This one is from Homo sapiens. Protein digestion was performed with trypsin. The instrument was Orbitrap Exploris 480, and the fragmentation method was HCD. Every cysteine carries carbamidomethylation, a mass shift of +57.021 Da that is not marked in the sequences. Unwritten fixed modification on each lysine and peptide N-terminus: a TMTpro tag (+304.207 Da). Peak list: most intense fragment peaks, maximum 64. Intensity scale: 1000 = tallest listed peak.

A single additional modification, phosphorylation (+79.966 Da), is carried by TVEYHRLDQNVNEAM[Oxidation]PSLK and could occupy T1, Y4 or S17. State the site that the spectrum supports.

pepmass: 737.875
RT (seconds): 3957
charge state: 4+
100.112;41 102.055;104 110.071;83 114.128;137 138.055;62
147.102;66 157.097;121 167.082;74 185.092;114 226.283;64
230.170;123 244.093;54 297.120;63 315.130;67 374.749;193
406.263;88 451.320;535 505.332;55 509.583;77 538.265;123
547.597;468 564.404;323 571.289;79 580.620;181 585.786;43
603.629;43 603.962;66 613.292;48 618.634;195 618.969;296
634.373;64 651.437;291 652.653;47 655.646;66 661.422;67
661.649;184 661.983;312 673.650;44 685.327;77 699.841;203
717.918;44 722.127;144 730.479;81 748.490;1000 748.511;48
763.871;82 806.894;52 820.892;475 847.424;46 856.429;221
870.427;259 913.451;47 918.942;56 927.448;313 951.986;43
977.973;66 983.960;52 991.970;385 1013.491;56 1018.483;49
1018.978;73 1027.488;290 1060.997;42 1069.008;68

The observation of b1 at 406.263, b2 at 505.332 and b3 at 634.373 is consistent with Y4 and inconsistent with T1. Ion(s) b10³⁺ at 547.597, y4 at 748.490 and b10²⁺ at 820.892: match for Y4, no match for S17. The modification sits at Y4, so the peptide is TVEY[Phospho]HRLDQNVNEAM[Oxidation]PSLK.

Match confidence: 0.99
Matched peaks: y1 451.32, y2 564.40, y3 651.44, y4 748.49, y4²⁺ 374.75, b1 406.26, b2 505.33, b3 634.37, b6²⁺ 585.79, b8²⁺ 699.84, b9²⁺ 763.87, b9³⁺ 509.58, b10²⁺ 820.89, b10³⁺ 547.60, b11²⁺ 870.43, b11³⁺ 580.62, b12²⁺ 927.45, b12³⁺ 618.63, b13²⁺ 991.97, b13³⁺ 661.65, b14²⁺ 1027.49, b14³⁺ 685.33, y4-H2O 730.48, b12-NH3²⁺ 918.94, b14-H2O²⁺ 1018.48, b14-NH3²⁺ 1018.98, internal PS-CO 157.10, internal PS-H2O 167.08, internal PS 185.09, internal DQ 244.09, internal NEA-H2O 297.12, internal NEA 315.13, immonium E 102.06, immonium H 110.07, b12³⁺ iso1 618.97, b13³⁺ iso1 661.98